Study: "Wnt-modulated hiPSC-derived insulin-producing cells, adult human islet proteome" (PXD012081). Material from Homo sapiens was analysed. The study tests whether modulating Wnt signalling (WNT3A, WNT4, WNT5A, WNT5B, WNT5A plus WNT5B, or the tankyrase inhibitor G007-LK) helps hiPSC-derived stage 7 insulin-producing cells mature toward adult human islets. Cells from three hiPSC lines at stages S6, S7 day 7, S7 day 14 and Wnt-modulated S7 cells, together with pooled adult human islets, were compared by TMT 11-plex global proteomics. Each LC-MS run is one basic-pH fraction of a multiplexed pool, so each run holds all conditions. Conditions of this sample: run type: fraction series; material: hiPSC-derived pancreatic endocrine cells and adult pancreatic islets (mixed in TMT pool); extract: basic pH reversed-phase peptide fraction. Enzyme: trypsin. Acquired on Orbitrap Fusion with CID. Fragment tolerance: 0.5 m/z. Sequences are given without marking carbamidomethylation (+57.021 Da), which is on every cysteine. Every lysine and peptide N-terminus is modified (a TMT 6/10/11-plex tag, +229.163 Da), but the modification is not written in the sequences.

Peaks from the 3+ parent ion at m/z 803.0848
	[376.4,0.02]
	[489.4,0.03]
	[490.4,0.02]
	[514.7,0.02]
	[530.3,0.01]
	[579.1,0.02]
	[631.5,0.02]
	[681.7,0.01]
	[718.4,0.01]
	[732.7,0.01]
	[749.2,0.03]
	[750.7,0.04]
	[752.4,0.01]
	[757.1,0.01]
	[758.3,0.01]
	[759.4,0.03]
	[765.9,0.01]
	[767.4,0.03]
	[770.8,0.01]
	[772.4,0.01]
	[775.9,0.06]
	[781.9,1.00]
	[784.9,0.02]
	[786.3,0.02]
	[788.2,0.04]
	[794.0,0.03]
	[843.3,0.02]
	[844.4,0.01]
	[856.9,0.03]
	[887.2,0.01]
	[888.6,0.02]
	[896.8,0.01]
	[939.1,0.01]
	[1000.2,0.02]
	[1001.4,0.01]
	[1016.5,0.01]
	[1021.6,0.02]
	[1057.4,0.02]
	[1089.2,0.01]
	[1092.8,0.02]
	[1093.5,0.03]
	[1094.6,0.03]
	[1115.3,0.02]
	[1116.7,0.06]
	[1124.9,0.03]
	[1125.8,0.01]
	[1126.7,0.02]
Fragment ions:
mz,ion
1092.8,y7
888.6,b14++
Proposed peptide: EDGGFRHSEAFEALQQK
ID confidence: 0.90
Molecular formula: C100[13C]8H165N27[15N]2O33
Theoretical neutral mass: 2406.2334 Da
Share of listed intensity explained: 2%
Protein's organism: Homo sapiens
Measured neutral mass: 2406.233 Da